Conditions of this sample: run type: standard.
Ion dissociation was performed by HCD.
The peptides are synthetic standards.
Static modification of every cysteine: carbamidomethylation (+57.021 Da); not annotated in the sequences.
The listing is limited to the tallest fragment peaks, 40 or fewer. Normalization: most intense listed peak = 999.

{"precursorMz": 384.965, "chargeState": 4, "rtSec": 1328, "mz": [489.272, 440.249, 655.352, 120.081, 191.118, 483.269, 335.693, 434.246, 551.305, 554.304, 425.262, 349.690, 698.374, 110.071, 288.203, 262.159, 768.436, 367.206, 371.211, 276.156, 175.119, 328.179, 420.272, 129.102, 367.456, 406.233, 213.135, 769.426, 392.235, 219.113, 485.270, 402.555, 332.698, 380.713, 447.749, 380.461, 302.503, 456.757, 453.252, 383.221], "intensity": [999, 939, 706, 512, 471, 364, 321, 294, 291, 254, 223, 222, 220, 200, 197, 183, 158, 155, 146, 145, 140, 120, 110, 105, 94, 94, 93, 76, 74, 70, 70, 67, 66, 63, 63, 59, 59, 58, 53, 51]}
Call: AFIRGSHLTEHLR
Estimated confidence: 0.99
Modifications: none
Matched intensity: 70%
Bond coverage: 10 of 12
Measured neutral mass: 1535.831 Da
Fragment assignments:
489.272 y12+++
440.249 y11+++
655.352 y5
120.081 imm. F
191.118 a2
483.269 b9-H2O++
554.304 y4
425.262 y3
110.071 imm. H
288.203 y2
768.436 y6
367.206 y12++++
175.119 y1
328.179 y5++
367.456 y12++++ 13C
213.135 y3++
219.113 b2
402.555 y10+++
380.713 precursor-NH3++++
380.461 precursor-H2O++++
302.503 y7+++
453.252 y7++